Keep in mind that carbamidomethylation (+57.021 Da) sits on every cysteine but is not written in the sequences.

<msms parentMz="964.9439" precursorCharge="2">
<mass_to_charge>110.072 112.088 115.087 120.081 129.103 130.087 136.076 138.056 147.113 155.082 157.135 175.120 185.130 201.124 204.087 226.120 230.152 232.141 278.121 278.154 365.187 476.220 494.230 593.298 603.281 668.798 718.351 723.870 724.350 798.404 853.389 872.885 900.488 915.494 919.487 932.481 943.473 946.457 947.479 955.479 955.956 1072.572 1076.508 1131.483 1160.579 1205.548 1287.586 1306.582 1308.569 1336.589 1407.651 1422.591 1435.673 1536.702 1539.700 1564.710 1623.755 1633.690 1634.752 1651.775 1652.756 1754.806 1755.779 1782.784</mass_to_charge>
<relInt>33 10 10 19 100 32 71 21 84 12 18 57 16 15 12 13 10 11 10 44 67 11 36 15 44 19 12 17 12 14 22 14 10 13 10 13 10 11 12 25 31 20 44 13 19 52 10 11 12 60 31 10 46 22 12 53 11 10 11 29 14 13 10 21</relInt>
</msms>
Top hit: LAEQAERYDEMVESMK (prob. 0.99)
Mods: none
Elemental formula: C80H129N21O30S2
Theoretical neutral mass: 1927.8656 Da
Error: +4.0 ppm
Explained intensity: 64%
Bond coverage: 10 of 15
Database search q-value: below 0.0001
Taxon: Homo sapiens
Neutral mass: 1927.873 Da
Residues the ladder does not order: L1-A2, E3-E6, Y8-D9
Marked peaks: y1-H2O (129.103); y1 (147.113); imm Y (136.076); y3 (365.187); b11 (1336.589); b13 (1564.710); b10 (1205.548); b12 (1435.673); b10++ (603.281); b9 (1076.508); y2 (278.154); y4 (494.230); y1-NH3 (130.087); prec-H2O++ (955.956); y7 (853.389); a13 (1536.702); b15 (1782.784); b11++ (668.798); a2 (157.135); b2 (185.130); y5 (593.298); b7 (798.404); y14++ (872.885); y9 (1131.483); y6 (724.350); y4-H2O (476.220); y10 (1287.586); b8-H2O (943.473); imm R-NH3 (112.088)

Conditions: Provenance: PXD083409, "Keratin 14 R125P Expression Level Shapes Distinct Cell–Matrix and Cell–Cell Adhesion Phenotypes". Taxon: Homo sapiens. Proteolysis was carried out with trypsin. Measured on Q Exactive HF.